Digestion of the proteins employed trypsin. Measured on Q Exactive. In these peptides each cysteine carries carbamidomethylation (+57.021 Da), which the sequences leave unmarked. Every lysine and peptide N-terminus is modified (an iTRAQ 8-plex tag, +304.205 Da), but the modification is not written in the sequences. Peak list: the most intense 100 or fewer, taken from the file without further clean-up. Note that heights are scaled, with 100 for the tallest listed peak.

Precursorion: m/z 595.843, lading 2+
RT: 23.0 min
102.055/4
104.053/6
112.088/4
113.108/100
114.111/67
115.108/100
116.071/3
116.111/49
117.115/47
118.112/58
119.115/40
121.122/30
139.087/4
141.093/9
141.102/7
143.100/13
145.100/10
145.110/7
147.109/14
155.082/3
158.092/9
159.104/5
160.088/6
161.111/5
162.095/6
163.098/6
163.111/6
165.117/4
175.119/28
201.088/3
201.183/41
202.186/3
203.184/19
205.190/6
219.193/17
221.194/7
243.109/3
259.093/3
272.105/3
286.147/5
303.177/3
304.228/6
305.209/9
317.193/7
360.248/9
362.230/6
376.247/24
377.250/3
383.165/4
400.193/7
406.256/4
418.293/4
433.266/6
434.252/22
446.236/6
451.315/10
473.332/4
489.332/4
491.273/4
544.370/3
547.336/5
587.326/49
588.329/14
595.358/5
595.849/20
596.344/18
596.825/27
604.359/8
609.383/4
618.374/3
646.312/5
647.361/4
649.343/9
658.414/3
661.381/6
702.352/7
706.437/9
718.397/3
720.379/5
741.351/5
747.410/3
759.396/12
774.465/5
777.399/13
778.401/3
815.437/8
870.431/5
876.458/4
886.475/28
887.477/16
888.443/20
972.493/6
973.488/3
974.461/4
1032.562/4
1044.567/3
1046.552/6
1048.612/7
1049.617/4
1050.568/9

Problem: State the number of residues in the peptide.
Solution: Its length is 8 residues.

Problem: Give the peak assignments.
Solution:
m/z 175.119: y1 +R
m/z 303.177: y2 +Q
m/z 587.326: y5 +GIN
m/z 702.352: y6 +D
m/z 815.437: y7 +I
m/z 376.247: b1 +A
m/z 489.332: b2 +I
m/z 604.359: b3 +D
m/z 661.381: b4 +G
m/z 774.465: b5 +I
m/z 158.092: y1-17
m/z 286.147: y2-17
m/z 400.193: y3-17
m/z 112.088: Imm-R-17
m/z 113.108: reporter
m/z 114.111: reporter
m/z 115.108: reporter
m/z 116.111: reporter
m/z 117.115: reporter
m/z 118.112: reporter
m/z 119.115: reporter
m/z 121.122: reporter
m/z 377.250: b1 isotope
m/z 588.329: y5 isotope

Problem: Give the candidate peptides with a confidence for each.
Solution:
* AIDGINQR 99%
Further peaks fit a co-eluting peptide: ELAEEAAR (2+), giving y3 317.193, y4 446.236, b2 547.336, b3 618.374, y6 646.312, y7 759.396, b5 876.458